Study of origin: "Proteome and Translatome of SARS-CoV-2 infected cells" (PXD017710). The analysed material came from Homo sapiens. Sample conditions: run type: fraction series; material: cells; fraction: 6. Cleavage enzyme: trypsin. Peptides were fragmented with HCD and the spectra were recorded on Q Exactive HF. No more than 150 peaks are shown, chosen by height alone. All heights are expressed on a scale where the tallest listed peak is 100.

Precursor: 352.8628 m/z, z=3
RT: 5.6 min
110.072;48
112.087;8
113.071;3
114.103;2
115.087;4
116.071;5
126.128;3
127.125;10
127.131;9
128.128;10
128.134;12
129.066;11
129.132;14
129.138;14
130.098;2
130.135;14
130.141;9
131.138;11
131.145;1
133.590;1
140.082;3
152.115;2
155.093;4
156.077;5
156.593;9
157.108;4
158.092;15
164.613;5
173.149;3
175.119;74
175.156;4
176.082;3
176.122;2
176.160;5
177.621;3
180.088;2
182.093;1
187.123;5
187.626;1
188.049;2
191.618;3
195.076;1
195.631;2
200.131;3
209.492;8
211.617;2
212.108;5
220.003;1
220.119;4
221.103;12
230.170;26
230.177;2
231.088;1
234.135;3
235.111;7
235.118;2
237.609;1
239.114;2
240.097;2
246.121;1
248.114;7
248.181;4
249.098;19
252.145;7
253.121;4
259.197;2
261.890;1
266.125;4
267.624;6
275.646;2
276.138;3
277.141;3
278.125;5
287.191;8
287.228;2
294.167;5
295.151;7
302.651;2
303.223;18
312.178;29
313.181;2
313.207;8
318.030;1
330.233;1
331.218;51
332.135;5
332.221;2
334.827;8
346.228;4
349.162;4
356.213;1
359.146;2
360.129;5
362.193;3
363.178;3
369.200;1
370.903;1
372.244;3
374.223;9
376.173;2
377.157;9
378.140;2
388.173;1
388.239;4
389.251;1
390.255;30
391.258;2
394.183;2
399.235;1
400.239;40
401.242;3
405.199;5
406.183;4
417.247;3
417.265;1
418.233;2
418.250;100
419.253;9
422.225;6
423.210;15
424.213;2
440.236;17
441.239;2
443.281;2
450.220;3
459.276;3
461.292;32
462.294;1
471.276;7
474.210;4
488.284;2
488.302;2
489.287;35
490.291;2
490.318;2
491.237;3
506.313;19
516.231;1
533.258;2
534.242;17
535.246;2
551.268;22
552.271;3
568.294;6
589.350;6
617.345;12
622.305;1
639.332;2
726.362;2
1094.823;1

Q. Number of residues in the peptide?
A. Residues: 7.

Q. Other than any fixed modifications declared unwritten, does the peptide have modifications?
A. Yes. The peptide carries the following: a TMT 6/10/11-plex tag on the N-terminus.

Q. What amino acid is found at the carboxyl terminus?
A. Arginine, i.e. R.

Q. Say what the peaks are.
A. y1 +R = 175.119, y2 +H = 312.178, y2++ = 156.593, y3 +Q = 440.236, y4 +Q = 568.294, y5 +A = 639.332, y6 +S = 726.362, b1 +(+229.16)-T = 331.218, b2 +S = 418.250, b3 +A = 489.287, b4 +Q = 617.345, y1-H2O = 157.108, y1-NH3 = 158.092, y2-H2O = 294.167, y2-NH3 = 295.151, y3-H2O = 422.225, y3-NH3 = 423.210, y3-NH3++ = 212.108, y4-NH3 = 551.268, y4-NH3++ = 276.138, y5-NH3 = 622.305, b2-H2O = 400.239, b3-H2O = 471.276, a1 = 303.223, a2 = 390.255, a3 = 461.292, a4 = 589.350, internal-QH = 266.125, internal-QQH = 394.183, imm H = 110.072, imm R-NH3 = 112.087, cleaved tag = 230.170, reporter ion = 126.128, reporter ion = 127.125, reporter ion = 127.131, reporter ion = 128.128, reporter ion = 128.134, reporter ion = 129.132, reporter ion = 129.138, reporter ion = 130.135, reporter ion = 130.141, reporter ion = 131.138, reporter ion = 131.145, y1 isotope = 176.122, y2 isotope = 313.181, b1 isotope = 332.221, a2 isotope = 391.258, b2-H2O isotope = 401.242, b2 isotope = 419.253, y3-NH3 isotope = 424.213, y3 isotope = 441.239, a3 isotope = 462.294, b3 isotope = 490.291, y4-NH3 isotope = 552.271

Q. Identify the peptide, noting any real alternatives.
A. (+229.16)-TSAQQHR, confident, 99%

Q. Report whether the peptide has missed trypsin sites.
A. None.

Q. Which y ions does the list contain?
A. y1, y2, y3, y4, y5 and y6.